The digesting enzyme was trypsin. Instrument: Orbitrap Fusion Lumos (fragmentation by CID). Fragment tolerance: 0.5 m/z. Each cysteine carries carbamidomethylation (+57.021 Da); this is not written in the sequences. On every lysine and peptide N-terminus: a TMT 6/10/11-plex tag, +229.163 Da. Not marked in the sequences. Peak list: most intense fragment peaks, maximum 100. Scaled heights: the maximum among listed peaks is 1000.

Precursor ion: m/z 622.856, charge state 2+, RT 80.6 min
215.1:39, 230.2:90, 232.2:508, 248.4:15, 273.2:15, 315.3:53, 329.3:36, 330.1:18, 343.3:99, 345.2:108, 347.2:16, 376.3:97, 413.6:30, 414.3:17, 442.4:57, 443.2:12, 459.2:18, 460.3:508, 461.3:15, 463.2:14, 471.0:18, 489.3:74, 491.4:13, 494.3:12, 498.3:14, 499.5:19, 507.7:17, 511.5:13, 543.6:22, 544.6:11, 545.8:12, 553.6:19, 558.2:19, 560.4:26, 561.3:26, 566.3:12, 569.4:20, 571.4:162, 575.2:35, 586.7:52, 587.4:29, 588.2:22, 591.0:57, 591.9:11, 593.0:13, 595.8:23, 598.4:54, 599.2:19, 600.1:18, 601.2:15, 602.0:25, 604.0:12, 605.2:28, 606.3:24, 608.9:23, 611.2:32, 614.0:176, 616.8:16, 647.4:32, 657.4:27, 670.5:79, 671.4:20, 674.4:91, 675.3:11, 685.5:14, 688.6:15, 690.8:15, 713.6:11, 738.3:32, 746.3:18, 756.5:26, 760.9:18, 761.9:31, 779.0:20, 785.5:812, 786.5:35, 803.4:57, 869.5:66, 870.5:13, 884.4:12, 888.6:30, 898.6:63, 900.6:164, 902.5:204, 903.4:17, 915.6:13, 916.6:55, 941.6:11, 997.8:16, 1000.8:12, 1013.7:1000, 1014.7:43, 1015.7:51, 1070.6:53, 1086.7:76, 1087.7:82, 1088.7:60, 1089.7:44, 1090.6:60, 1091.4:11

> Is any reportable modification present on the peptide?
Nope.

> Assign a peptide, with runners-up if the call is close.
  IVEVDIDGR, probability 99%

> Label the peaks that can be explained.
232.2: y2 +GR, 460.3: y4 +ID, 575.2: y5 +D, 674.4: y6 +V, 803.4: y7 +E, 902.5: y8 +V, 343.3: b1 +I, 571.4: b3 +VE, 670.5: b4 +V, 785.5: b5 +D, 898.6: b6 +I, 1013.7: b7 +D, 1070.6: b8 +G, 215.1: y2-NH3, 657.4: y6-NH3, 315.3: a1, 614.0: precursor-H2O²⁺, 461.3: y4 13C, 671.4: b4 13C, 675.3: y6 13C, 903.4: y8 13C, 1014.7: b7 13C

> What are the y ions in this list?
y2, y4, y5, y6, y7 and y8.

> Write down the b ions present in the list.
b1, b3, b4, b5, b6, b7 and b8.

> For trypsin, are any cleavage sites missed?
No, none.

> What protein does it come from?
Bromodomain and PHD finger-containing protein 3 (BRPF3, Q9ULD4), residues 40 to 48.